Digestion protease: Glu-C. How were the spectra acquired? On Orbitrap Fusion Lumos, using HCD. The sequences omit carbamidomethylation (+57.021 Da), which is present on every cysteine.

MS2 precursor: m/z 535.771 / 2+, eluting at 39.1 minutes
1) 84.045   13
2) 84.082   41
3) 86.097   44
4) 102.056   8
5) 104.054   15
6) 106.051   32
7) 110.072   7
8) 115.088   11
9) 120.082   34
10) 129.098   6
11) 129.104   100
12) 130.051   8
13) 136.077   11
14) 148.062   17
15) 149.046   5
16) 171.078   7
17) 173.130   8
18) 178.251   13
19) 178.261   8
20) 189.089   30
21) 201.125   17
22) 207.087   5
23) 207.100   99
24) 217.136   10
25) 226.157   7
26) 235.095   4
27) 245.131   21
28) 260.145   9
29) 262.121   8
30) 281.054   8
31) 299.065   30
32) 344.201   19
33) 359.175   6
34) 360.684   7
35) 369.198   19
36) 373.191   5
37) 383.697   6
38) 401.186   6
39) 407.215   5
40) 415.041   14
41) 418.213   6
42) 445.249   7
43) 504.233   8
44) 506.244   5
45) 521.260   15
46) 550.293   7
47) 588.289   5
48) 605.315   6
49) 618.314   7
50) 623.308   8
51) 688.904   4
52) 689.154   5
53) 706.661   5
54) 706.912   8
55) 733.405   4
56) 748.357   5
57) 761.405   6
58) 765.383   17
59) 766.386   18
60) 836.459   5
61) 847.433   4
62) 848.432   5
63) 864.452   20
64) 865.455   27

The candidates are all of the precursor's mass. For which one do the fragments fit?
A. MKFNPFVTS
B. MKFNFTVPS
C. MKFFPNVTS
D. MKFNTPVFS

Answer: A

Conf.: firm, 98%
Ion assignments: [(207.100, "y2"), (84.082, "imm. K-NH3"), (120.082, "imm. F"), (106.051, "y1"), (189.089, "y2-H2O"), (864.452, "b7"), (344.201, "PFV internal"), (765.383, "b6"), (521.260, "b4"), (104.054, "imm. M"), (260.145, "b2"), (504.233, "b4-NH3"), (618.314, "b5"), (550.293, "y5"), (445.249, "PFVT internal"), (359.175, "FNP internal"), (506.244, "FNPF internal"), (407.215, "b3"), (836.459, "a7"), (748.357, "b6-NH3"), (847.433, "b7-NH3")]